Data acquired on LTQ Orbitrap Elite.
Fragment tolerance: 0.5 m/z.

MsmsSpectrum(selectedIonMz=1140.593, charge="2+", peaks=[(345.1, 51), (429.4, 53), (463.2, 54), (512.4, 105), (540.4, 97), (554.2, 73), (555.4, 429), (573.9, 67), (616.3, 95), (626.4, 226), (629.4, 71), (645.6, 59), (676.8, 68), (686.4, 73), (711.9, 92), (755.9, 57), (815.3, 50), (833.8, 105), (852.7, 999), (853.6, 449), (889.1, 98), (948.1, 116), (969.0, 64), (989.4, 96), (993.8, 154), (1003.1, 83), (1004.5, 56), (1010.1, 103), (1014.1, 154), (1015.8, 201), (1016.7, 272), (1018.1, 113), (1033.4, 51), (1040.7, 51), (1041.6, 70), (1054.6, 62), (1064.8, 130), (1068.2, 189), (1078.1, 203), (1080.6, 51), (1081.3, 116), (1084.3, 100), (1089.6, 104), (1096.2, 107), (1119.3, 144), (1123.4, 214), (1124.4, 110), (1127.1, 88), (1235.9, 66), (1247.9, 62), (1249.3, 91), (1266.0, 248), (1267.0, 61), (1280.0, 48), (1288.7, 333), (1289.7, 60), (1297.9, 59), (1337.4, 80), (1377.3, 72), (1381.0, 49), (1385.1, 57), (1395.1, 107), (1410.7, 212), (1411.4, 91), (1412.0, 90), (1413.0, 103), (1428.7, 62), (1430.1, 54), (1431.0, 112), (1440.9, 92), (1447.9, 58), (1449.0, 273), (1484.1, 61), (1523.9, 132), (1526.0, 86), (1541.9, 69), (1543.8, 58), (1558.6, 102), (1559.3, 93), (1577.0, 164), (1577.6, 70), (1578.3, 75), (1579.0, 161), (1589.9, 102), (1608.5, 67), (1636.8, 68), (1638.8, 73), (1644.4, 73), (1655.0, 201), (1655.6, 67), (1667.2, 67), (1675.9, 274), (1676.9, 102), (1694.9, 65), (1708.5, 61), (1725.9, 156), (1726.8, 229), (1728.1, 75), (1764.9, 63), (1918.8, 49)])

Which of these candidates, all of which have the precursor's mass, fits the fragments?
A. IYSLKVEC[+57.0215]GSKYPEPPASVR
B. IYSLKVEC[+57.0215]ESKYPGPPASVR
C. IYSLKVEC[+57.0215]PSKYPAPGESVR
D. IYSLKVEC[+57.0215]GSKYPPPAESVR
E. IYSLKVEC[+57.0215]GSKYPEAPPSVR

Selected: E, IYSLKVEC[+57.0215]GSKYPEAPPSVR. Number of matched b and y ions: 15 for A, 10 for B, 8 for C, 13 for D and 17 for E.

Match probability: 99%
Ions assigned: y5 (555.4) | y6 (626.4) | a6 (676.8) | b7 (833.8) | y8 (852.7) | y8 iso1 (853.6) | b8 or y18-18(2+) (993.8) | y9 (1015.8) | y19(2+) (1084.3) | b11-18 (1247.9) | b11 (1266.0) | b11 iso1 (1267.0) | y13 (1447.9) | b13 (1526.0) | y14 (1577.0) | b14 (1655.0) | y15 (1675.9) | y15 iso1 (1676.9) | b15 (1725.9)